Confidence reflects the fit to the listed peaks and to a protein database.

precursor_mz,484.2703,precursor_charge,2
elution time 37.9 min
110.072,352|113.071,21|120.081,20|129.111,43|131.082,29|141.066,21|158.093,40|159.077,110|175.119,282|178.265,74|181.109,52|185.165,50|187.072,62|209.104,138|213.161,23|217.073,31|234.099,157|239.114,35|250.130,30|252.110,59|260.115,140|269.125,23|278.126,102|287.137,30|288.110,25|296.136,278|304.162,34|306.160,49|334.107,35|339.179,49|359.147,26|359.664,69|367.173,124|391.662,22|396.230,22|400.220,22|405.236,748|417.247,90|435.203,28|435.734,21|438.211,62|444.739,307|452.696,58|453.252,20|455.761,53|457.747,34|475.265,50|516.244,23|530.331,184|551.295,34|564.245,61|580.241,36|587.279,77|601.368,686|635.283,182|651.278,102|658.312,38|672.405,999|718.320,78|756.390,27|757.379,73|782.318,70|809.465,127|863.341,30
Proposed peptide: GTHAALLER
Probability correct: 99%
Modifications: none
Error: +1.4 ppm
Bonds covered: 8 of 8
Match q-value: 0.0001
Source protein: ABC transporter, ATP-binding protein (RHE_CH01415, Q2KAB8)
Protein positions: 577-585
Precursor neutral mass: 966.526 Da
Ion assignments:
110.072,352 = imm(H)|113.071,21 = none|120.081,20 = none|129.111,43 = none|131.082,29 = a2+|141.066,21 = b2-H2O+|158.093,40 = y1-NH3+|159.077,110 = b2+|175.119,282 = y1+|178.265,74 = none|181.109,52 = HA-CO internal|185.165,50 = none|187.072,62 = none|209.104,138 = HA internal|213.161,23 = none|217.073,31 = none|234.099,157 = none|239.114,35 = TH internal|250.130,30 = none|252.110,59 = none|260.115,140 = none|269.125,23 = none|278.126,102 = b3-H2O+|287.137,30 = y2-NH3+|288.110,25 = none|296.136,278 = b3+|304.162,34 = y2+|306.160,49 = none|334.107,35 = none|339.179,49 = a4+|359.147,26 = none|359.664,69 = none|367.173,124 = b4+|391.662,22 = none|396.230,22 = y7-H2O++|400.220,22 = y3-NH3+|405.236,748 = y7++|417.247,90 = y3+|435.203,28 = none|435.734,21 = none|438.211,62 = b5+|444.739,307 = none|452.696,58 = none|453.252,20 = none|455.761,53 = y8++|457.747,34 = none|475.265,50 = prec-H2O++|516.244,23 = none|530.331,184 = y4+|551.295,34 = b6+|564.245,61 = none|580.241,36 = none|587.279,77 = none|601.368,686 = y5+|635.283,182 = none|651.278,102 = none|658.312,38 = none|672.405,999 = y6+|718.320,78 = none|756.390,27 = none|757.379,73 = none|782.318,70 = none|809.465,127 = y7+|863.341,30 = none

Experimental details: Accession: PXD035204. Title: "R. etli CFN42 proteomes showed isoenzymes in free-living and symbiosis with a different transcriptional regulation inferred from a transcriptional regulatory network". The sample was taken from Rhizobium etli CFN 42. Proteins were subjected to digestion with trypsin. Spectra were acquired by HCD fragmentation; the instrument was LTQ.